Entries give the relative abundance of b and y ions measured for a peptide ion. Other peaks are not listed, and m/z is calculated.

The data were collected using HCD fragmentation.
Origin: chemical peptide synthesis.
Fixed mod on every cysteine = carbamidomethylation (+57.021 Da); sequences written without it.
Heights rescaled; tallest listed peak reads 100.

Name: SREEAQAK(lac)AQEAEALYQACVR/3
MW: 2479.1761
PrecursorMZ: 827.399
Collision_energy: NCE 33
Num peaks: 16
175.119 84 y1
244.140 9 b2
274.187 8 y2
486.741 42 b8++
502.226 15 b4
573.263 18 b5
650.810 41 b11++
701.321 59 b6
772.358 86 b7
972.474 100 b8
1043.512 72 b9
1171.570 45 b10
1300.613 33 b11
1371.650 17 b12
1500.693 13 b13
1571.730 11 b14

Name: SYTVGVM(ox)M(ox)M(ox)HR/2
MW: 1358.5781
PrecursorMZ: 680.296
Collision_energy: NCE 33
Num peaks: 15
175.119 37 y1
251.103 97 b2
312.178 17 y2
352.150 89 b3
377.146 6 y5++
426.680 6 y6++
455.191 41 y7++
459.213 10 y3
504.725 38 y8++
555.249 21 y9++
606.249 12 y4
753.284 33 y5
909.374 100 y7
1008.442 22 y8
1109.490 17 y9

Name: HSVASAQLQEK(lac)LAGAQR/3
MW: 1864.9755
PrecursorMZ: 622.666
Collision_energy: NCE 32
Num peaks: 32
175.119 28 y1
216.122 2 y4++
225.098 5 b2
277.140 14 b6++
303.178 15 y2
324.167 7 b3
374.215 27 y3
395.204 13 b4
397.711 19 b8++
408.240 10 y7++
431.236 81 y4
461.741 2 b9++
472.762 1 y8++
482.236 17 b5
502.273 100 y5
526.262 11 b10++
536.791 4 y9++
553.273 24 b6
615.357 89 y6
626.320 4 b11++
657.362 1 y11++
681.331 70 b7
718.381 1 b13++
794.416 32 b8
815.473 51 y7
922.474 17 b9
944.516 56 y8
1051.517 22 b10
1072.575 25 y9
1185.659 2 y10
1251.633 15 b11
1313.717 3 y11

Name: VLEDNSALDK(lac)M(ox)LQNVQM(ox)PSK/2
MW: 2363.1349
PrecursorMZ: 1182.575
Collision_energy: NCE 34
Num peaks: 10
147.113 17 y1
213.160 20 b2
234.145 27 y2
331.198 100 y3
457.229 7 b4
478.233 28 y4
606.292 19 y5
658.304 9 b6
819.403 16 y7
947.461 15 y8

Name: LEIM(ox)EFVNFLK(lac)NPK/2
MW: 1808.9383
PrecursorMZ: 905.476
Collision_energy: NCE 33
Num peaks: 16
147.113 24 y1
243.134 96 b2
244.166 65 y2
356.218 25 b3
358.208 73 y3
503.253 15 b4
558.325 56 y4
632.296 9 b5
671.409 41 y5
779.364 7 b6
818.477 28 y6
932.520 100 y7
1031.588 71 y8
1178.657 65 y9
1307.699 63 y10
1454.735 19 y11

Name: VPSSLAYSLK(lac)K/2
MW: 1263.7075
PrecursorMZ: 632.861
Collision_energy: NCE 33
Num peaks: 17
147.113 20 y1
197.128 24 b2
284.160 9 b3
347.229 50 y2
371.193 6 b4
460.313 13 y3
484.277 3 b5
547.345 43 y4
555.314 5 b6
583.327 77 y10++
710.408 59 y5
718.377 5 b7
781.445 77 y6
894.529 26 y7
981.562 56 y8
1068.594 100 y9
1165.646 26 y10